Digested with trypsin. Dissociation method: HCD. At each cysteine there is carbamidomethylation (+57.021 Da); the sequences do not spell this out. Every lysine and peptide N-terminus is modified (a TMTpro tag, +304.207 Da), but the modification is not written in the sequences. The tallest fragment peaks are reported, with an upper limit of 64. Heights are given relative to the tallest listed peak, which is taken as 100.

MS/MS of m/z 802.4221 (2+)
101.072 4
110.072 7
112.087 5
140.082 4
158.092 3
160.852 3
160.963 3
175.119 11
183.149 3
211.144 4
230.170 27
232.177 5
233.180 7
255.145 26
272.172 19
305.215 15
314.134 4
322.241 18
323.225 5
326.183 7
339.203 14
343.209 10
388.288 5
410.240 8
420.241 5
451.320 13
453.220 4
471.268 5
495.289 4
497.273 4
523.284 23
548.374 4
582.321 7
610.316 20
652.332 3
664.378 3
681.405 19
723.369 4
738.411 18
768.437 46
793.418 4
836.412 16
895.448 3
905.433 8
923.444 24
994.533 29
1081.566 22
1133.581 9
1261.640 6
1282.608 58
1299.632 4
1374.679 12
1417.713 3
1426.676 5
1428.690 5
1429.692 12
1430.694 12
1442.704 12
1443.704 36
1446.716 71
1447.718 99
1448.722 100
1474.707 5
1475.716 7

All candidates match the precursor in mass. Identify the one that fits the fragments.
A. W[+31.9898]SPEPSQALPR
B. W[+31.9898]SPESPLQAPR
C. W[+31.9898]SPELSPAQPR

The answer is B.

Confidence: highly likely
Identified fragments:
| m/z | ion |
|---|---|
| 101.072 | Q immonium |
| 112.087 | R-17 immonium |
| 158.092 | y1-17 |
| 175.119 | y1 |
| 255.145 | y2-17 |
| 272.172 | y2 |
| 305.215 | cleaved tag |
| 314.134 | internal SPE |
| 326.183 | y3-17 |
| 339.203 | internal PLQ |
| 343.209 | y3 |
| 410.240 | internal PLQA |
| 471.268 | y4 |
| 495.289 | a1 |
| 523.284 | b1 |
| 582.321 | a2 |
| 610.316 | b2 |
| 652.332 | internal PESPLQ |
| 664.378 | y6-17 |
| 681.405 | y6 |
| 768.437 | y7 |
| 793.418 | precursor-18^2 |
| 836.412 | b4 |
| 895.448 | a5 |
| 905.433 | b5-18 |
| 923.444 | b5 |
| 994.533 | y9 |
| 1081.566 | y10 |
| 1133.581 | b7 |
| 1261.640 | b8 |